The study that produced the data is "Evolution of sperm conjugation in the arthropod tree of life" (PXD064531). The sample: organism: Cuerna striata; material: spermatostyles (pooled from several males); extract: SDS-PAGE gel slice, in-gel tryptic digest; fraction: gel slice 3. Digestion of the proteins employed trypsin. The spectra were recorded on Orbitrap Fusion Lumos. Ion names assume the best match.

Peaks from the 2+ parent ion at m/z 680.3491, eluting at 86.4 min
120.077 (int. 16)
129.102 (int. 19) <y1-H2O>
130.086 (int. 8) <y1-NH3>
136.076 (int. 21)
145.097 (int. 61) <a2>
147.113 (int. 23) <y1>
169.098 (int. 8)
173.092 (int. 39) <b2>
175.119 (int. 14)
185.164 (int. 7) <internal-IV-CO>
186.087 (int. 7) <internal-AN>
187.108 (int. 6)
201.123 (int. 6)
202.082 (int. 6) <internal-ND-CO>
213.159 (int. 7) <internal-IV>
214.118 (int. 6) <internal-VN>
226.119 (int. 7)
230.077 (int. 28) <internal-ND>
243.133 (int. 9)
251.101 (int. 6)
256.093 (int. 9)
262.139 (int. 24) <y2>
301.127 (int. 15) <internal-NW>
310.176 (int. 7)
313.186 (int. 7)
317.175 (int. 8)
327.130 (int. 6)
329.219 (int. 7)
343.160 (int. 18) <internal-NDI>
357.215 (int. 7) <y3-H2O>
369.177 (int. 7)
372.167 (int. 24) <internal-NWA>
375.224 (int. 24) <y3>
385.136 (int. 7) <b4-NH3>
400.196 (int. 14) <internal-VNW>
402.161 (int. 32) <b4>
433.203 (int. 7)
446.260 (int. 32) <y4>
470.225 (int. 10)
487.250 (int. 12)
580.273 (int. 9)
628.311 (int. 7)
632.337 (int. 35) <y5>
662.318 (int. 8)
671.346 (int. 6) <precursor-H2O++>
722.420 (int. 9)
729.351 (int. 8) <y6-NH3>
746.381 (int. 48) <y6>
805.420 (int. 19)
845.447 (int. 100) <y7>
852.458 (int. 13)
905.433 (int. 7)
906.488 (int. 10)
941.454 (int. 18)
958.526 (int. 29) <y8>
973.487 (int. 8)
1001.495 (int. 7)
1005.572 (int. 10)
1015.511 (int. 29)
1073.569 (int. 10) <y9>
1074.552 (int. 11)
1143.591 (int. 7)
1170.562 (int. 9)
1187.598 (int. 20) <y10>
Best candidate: TANDIVNWALDK
Estimated probability: 0.99
Next best: none in contention
Mods: none
Chemical formula: C60H94N16O20
Monoisotopic mass: 1358.6830 Da
Bond coverage: 10 of 11
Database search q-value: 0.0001
Observed mass: 1358.684 Da